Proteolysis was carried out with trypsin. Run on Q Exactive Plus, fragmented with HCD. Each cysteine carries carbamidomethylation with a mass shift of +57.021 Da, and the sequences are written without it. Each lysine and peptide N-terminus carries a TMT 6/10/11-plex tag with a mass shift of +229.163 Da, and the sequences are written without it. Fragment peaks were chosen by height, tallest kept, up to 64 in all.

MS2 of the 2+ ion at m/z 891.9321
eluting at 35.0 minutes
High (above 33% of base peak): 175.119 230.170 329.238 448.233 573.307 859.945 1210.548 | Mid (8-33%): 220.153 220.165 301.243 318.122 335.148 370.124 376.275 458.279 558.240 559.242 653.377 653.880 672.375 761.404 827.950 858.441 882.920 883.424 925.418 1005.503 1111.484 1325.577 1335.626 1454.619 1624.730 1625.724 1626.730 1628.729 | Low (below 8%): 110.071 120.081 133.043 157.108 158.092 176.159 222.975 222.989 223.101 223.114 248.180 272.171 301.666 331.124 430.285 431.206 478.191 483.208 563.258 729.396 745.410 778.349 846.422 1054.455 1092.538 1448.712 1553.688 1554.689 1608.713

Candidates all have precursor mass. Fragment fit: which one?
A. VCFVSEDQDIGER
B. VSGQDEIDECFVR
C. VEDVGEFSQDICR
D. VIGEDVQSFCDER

C
How many b and y ions match? 4 for A, 4 for B, 21 for C and 4 for D.

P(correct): 99%
Assigned peaks: imm F = 120.081, imm C(cam) = 133.043, y1-18 = 157.108, y1-17 = 158.092, y1 = 175.119, tag ion = 230.170, a1 = 301.243, y2-17 = 318.122, b1 = 329.238, internal SQD = 331.124, y2 = 335.148, a2 = 430.285, y3-17 = 431.206, y3 = 448.233, b2 = 458.279, internal FSQD = 478.191, y4 = 563.258, b3 = 573.307, b4 = 672.375, b5 = 729.396, y6 = 778.349, b6 = 858.441, precursor-18^2+ = 882.920, precursor-18^2+ M+1 = 883.424, y7 = 925.418, b7 = 1005.503, y8 = 1054.455, b8 = 1092.538, y9 = 1111.484, y10 = 1210.548, y11 = 1325.577, b10 = 1335.626, b11 = 1448.712, y12 = 1454.619